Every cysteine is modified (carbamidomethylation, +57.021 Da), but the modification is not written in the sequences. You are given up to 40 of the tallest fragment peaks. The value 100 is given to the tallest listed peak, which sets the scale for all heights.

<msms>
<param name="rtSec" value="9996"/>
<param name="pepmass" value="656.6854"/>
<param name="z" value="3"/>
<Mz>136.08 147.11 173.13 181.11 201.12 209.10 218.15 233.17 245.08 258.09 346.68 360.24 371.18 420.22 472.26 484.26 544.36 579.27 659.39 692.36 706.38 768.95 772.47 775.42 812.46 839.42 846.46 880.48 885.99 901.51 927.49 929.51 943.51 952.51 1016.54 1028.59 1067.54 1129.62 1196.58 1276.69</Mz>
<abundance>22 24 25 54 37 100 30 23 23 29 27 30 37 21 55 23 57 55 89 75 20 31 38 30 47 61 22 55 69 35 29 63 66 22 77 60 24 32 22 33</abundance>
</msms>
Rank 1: HAPCILFIDEIDAIGRK (secure, 99%)
Formula: C88H142N24O25S | Calculated mass: 1967.0299 Da | Matched intensity: 62% | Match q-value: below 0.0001 | Organism: Mus musculus
Peaks accounted for: y1 = 147.11, y3 = 360.24, y5 = 544.36, y6 = 659.39, y7 = 772.47, y8 = 901.51, y9 = 1016.54, y10 = 1129.62, y11 = 1276.69, y15++ = 880.48, b2 = 209.10, b5 = 579.27, b6 = 692.36, b6++ = 346.68, b7 = 839.42, b7++ = 420.22, b8 = 952.51, b9 = 1067.54, b10 = 1196.58, a2 = 181.11, int. DE = 245.08, int. PC = 258.09, int. PCI = 371.18, int. PCIL = 484.26

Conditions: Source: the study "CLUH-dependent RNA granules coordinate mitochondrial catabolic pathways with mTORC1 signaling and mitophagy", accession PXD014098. Sample source (organism): Mus musculus. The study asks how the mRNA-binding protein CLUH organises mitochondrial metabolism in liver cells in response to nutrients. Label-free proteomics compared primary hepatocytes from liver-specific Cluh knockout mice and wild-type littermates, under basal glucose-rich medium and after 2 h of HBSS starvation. Sample conditions: material: primary hepatocytes; genotype: liver-specific Cluh knockout. Protein cleavage by trypsin. Fragment spectra were generated by HCD and measured on Q Exactive.